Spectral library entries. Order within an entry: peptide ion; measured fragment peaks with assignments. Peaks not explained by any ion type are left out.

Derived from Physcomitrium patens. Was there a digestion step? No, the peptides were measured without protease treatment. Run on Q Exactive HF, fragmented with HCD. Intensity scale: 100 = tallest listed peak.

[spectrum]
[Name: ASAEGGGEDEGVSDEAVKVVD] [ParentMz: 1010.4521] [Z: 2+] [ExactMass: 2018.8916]
199.144, Intensität 21 = int. VV
201.087, Intensität 27 = int. AE
212.103, Intensität 46 = b3-H2O
228.171, Intensität 21 = int. VK
230.114, Intensität 19 = b3
327.240, Intensität 28 = int. VKV
331.161, Intensität 17 = a4
341.146, Intensität 13 = b4-H2O
359.157, Intensität 32 = b4
460.277, Intensität 100 = y4
559.346, Intensität 24 = y5
630.382, Intensität 17 = y6
659.264, Intensität 16 = b8
759.426, Intensität 15 = y7
774.293, Intensität 23 = b9
831.387, Intensität 19 = y17^2+
874.454, Intensität 13 = y8
885.317, Intensität 12 = b10-H2O
885.396, Intensität 16 = b19-H2O^2+
894.401, Intensität 39 = b19^2+
903.333, Intensität 27 = b10
961.484, Intensität 82 = y9
1041.413, Intensität 25 = b12-H2O
1059.423, Intensität 42 = b12
1060.554, Intensität 12 = y10
1117.575, Intensität 52 = y11
1228.605, Intensität 13 = y12-H2O
1246.618, Intensität 31 = y12
1361.643, Intensität 50 = y13
1390.515, Intensität 12 = b15
1443.562, Intensität 12 = b16-H2O
1461.560, Intensität 26 = b16
1490.686, Intensität 19 = y14
1542.622, Intensität 23 = b17-H2O
1547.709, Intensität 36 = y15
1560.630, Intensität 61 = b17
1604.728, Intensität 35 = y16
1661.750, Intensität 74 = y17
Est. probability: 0.99

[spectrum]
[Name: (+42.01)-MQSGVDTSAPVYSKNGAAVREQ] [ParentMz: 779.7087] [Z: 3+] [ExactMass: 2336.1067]
174.058, Intensität 20 = b1
198.087, Intensität 6 = int. QS-H2O
216.098, Intensität 5 = int. QS
302.117, Intensität 43 = b2
371.139, Intensität 9 = b3-H2O
389.149, Intensität 10 = b3
428.160, Intensität 44 = b4-H2O
432.220, Intensität 6 = y3
446.171, Intensität 17 = b4
531.290, Intensität 4 = y4
545.239, Intensität 10 = b5
575.316, Intensität 7 = int. PVYSK
602.326, Intensität 7 = y5
611.813, Intensität 10 = y11^2+
701.361, Intensität 4 = y13-NH3^2+
709.874, Intensität 60 = y13^2+
730.384, Intensität 11 = y7
745.392, Intensität 24 = y14^2+
761.313, Intensität 4 = b7
774.040, Intensität 6 = p-NH3^3+
788.908, Intensität 31 = y15^2+
839.430, Intensität 41 = y16^2+
844.428, Intensität 19 = y8
887.941, Intensität 13 = y17-H2O^2+
896.945, Intensität 100 = y17^2+
946.479, Intensität 26 = y18^2+
965.985, Intensität 5 = y19-H2O^2+
966.483, Intensität 6 = y19-NH3^2+
972.523, Intensität 8 = y9
974.991, Intensität 51 = y19^2+
1009.500, Intensität 9 = y20-H2O^2+
1018.506, Intensität 59 = y20^2+
1059.555, Intensität 15 = y10
1074.026, Intensität 7 = y21-NH3^2+
1074.524, Intensität 11 = y21-NH3^2+ iso1
1082.534, Intensität 5 = y21^2+
1222.618, Intensität 16 = y11
1321.685, Intensität 4 = y12
1418.739, Intensität 37 = y13
1489.773, Intensität 4 = y14
Est. probability: 0.99

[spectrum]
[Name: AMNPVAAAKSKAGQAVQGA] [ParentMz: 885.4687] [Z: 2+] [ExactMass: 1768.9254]
203.085, Intensität 36 = b2
257.124, Intensität 21 = y3-H2O
258.109, Intensität 25 = y3-NH3
275.136, Intensität 54 = y3
311.172, Intensität 33 = int. NPV
317.128, Intensität 81 = b3
374.204, Intensität 20 = y4
584.289, Intensität 36 = b6
638.296, Intensität 19 = b7-NH3
655.324, Intensität 19 = b7
726.362, Intensität 31 = b8
727.411, Intensität 95 = y16^2+
727.913, Intensität 100 = y16^2+ iso1
784.430, Intensität 49 = y17^2+
784.933, Intensität 54 = y17^2+ iso1
812.439, Intensität 27 = b17^2+
829.452, Intensität 19 = y9
876.961, Intensität 35 = p-NH3^2+
877.459, Intensität 62 = p-NH3^2+ iso1
916.488, Intensität 47 = y10
1044.583, Intensität 45 = y11
1115.618, Intensität 74 = y12
1140.610, Intensität 23 = b12
1186.652, Intensität 57 = y13
1257.691, Intensität 55 = y14
1325.710, Intensität 21 = b14
1396.746, Intensität 23 = b15
1453.825, Intensität 23 = y16
1495.810, Intensität 25 = b16
Est. probability: 0.99